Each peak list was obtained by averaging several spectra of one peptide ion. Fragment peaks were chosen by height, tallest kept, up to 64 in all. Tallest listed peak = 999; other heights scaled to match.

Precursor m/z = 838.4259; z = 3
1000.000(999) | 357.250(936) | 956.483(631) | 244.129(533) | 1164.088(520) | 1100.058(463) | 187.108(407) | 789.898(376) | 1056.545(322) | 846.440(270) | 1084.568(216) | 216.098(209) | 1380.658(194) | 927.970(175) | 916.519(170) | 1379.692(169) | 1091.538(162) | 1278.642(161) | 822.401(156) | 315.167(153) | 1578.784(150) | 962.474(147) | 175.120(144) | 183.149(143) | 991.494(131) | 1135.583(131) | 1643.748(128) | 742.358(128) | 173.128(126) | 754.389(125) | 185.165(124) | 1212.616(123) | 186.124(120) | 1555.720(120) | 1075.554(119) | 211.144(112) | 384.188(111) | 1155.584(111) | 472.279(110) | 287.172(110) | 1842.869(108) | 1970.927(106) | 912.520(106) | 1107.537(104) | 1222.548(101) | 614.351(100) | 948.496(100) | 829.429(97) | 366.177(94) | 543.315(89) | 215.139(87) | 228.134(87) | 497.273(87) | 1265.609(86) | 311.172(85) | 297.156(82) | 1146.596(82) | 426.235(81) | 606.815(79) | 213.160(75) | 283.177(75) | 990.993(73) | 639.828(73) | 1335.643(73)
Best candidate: SVGASLSGYIAQTH(cam)GDQGLAADPIK
Probability: 95%
Calculated mass: 2512.2558 Da; Share of listed intensity explained: 73%; Cleavages seen: 17 of 24; From protein: Glutamate synthase [NADPH] large chain (gltB, P09831); Position in protein: 1243-1267; Species: Escherichia coli
Identified fragments: [(357.25, "y_3"), (472.28, "y_4"), (543.32, "y_5"), (614.35, "y_6"), (912.52, "y_9"), (1084.57, "y_11"), (1278.64, "y_12"), (639.83, "y_12++"), (1379.69, "y_13"), (1578.78, "y_15"), (789.90, "y_15++"), (846.44, "y_16++"), (927.97, "y_17++"), (956.48, "y_18++"), (1000.00, "y_19++"), (1056.55, "y_20++"), (1100.06, "y_21++"), (1135.58, "y_22++"), (1164.09, "y_23++"), (187.11, "b_2"), (244.13, "b_3"), (315.17, "b_4"), (822.40, "b_9"), (990.99, "y_19-H2O++"), (991.49, "y_19-NH3++"), (1091.54, "y_21-NH3++"), (1155.58, "y_23-NH3++"), (297.16, "b_4-H2O"), (384.19, "b_5-H2O"), (497.27, "b_6-H2O"), (287.17, "a_4"), (183.15, "int. PI-CO"), (211.14, "int. PI"), (216.10, "int. GAS"), (228.13, "int. VGA")]

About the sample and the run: Organism: Escherichia coli. The peptide ions were fragmented by HCD.